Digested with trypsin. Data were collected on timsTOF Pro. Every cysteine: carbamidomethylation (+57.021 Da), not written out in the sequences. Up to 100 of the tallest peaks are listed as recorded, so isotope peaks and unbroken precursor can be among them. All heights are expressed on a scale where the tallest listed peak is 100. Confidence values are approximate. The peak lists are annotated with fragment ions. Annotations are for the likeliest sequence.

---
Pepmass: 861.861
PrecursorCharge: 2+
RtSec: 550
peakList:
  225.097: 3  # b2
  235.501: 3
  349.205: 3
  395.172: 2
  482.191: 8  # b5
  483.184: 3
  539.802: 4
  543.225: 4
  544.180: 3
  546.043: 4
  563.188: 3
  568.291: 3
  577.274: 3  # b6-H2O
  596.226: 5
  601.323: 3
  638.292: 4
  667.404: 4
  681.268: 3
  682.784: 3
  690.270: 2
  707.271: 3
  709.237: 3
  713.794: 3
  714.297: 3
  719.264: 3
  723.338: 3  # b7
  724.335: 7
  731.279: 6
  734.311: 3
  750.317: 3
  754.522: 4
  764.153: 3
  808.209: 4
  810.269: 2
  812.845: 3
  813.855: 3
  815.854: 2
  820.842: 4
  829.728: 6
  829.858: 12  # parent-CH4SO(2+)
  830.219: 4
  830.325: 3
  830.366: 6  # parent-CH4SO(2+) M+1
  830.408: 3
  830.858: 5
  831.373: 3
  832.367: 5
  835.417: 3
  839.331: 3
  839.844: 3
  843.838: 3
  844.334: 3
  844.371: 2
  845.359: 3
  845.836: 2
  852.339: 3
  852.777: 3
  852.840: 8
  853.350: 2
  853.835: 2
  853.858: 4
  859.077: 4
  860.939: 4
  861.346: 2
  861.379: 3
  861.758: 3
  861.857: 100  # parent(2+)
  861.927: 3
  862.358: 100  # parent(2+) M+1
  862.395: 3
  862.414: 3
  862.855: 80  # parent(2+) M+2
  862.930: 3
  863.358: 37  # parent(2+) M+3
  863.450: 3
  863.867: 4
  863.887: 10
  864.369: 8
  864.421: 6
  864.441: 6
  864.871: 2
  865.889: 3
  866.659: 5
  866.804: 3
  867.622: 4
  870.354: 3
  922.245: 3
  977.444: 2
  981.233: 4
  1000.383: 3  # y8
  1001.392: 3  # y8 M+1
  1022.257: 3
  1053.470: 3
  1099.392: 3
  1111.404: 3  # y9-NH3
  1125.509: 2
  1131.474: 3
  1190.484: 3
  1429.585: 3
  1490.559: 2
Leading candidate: HSAGELQQM(ox)MAECSK (0.80)